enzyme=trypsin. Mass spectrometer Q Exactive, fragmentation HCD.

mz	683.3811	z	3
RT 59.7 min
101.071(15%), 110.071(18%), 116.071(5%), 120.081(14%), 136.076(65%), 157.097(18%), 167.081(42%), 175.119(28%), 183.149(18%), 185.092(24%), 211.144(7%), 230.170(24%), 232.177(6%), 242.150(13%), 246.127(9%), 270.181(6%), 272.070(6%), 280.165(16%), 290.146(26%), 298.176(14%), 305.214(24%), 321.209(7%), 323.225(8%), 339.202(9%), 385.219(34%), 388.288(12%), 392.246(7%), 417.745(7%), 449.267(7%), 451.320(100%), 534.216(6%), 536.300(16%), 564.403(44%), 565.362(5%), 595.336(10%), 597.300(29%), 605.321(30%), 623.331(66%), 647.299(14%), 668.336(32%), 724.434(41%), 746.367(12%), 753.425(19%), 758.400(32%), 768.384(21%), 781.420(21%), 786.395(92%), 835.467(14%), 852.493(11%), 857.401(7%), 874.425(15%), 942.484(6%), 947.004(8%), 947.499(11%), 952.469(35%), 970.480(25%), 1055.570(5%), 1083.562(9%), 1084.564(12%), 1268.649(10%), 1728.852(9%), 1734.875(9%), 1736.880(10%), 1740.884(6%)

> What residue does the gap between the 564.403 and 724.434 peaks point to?
Difference 160.031, in line with cysteine (C) with carbamidomethylation (residue mass 160.031).

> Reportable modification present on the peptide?
Yes, modified as follows: a TMTpro tag on the N-terminus, carbamidomethylation on C11 and a TMTpro tag on K13.

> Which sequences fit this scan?
(tmtpro)-SGSSYPSLLQC(cam)LK(tmtpro) 99%

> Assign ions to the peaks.
y1	451.32
y2	564.40
y3	724.43
y4	852.49
b1	392.25
b2	449.27
b3	536.30
b4	623.33
b5	786.40
b7	970.48
b8	1083.56
y4-17	835.47
b4-18	605.32
b5-18	768.38
b7-18	952.47
a4	595.34
a5	758.40
a7	942.48
a8	1055.57
int PS-28	157.10
int PS-18	167.08
int PS	185.09
int LQ	242.15
int PSL-18	280.17
int PSL	298.18
imm. Q	101.07
imm. Y	136.08
intact tag	305.21
b8 iso1	1084.56

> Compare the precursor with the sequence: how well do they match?
The computed m/z is 683.3829; the error is therefore -2.7 ppm.

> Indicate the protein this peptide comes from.
Trypsin (P00761, Sus scrofa), residues 135 to 147.

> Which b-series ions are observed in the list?
b1, b2, b3, b4, b5, b7 and b8.